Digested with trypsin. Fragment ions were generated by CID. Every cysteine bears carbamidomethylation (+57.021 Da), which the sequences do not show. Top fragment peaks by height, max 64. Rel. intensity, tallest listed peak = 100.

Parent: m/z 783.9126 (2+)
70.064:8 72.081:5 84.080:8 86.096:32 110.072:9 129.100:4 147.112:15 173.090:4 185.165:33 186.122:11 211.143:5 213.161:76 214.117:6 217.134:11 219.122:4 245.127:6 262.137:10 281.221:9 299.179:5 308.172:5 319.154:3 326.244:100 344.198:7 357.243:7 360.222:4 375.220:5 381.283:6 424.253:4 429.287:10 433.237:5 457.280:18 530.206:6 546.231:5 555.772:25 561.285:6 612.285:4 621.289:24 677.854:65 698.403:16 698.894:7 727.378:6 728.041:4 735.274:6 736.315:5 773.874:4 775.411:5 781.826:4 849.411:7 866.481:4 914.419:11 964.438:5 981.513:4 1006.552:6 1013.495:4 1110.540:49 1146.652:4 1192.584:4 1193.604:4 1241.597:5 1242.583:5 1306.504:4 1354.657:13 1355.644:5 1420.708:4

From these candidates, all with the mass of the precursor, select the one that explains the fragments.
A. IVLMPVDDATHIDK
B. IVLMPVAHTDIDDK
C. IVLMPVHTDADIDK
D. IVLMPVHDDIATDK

C fits best.

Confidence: 99%
Fragment ions:
ion	m/z
immonium P	70.064
immonium V	72.081
immonium K-NH3	84.080
immonium L/I	86.096
immonium H	110.072
y1-H2O	129.100
y1	147.112
a2	185.165
b2	213.161
y2	262.137
b3	326.244
int(VLM)	344.198
y3	375.220
a4	429.287
b4	457.280
y10++	555.772
y5	561.285
y11-H2O++	612.285
y11++	621.289
y13++	727.378
p-NH3++	775.411
y8	914.419
b9	1006.552
y9	1013.495
y10	1110.540
b11	1192.584
y11	1241.597
y12	1354.657
b13	1420.708